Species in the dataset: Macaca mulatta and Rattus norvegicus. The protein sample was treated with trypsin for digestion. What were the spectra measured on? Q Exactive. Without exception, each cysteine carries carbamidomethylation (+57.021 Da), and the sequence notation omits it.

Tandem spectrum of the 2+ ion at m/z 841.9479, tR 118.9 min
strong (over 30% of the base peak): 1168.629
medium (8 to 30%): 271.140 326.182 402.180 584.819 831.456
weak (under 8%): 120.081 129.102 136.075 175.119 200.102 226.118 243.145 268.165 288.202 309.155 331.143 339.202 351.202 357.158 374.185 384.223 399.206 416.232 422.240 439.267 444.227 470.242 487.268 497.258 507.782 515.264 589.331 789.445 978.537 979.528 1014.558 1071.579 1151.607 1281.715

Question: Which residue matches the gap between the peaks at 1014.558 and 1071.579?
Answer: The residue matching the gap of 57.021 is glycine (G), residue mass 57.021.

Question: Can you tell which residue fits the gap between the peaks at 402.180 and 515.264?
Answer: Here the gap is 113.084, a match for leucine or isoleucine (L/I) with its residue mass of 113.084.

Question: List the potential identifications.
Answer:
* GAAAMIPGPQTVATEIR: 99%

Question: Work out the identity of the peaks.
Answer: {"y1": 175.119, "b3": 200.102, "internal-PQ": 226.118, "a4": 243.145, "internal-IPG": 268.165, "b4": 271.140, "y2": 288.202, "a5": 374.185, "internal-MIPG": 399.206, "b5": 402.180, "a6": 487.268, "b6-H2O": 497.258, "y9++": 507.782, "b6": 515.264, "y11++": 584.819, "y5": 589.331, "y7": 789.445, "y9": 1014.558, "y10": 1071.579, "y11-NH3": 1151.607, "y11": 1168.629, "y12": 1281.715}

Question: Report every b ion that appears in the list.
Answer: b3, b4, b5 and b6.

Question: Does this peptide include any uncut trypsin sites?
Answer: No site was missed.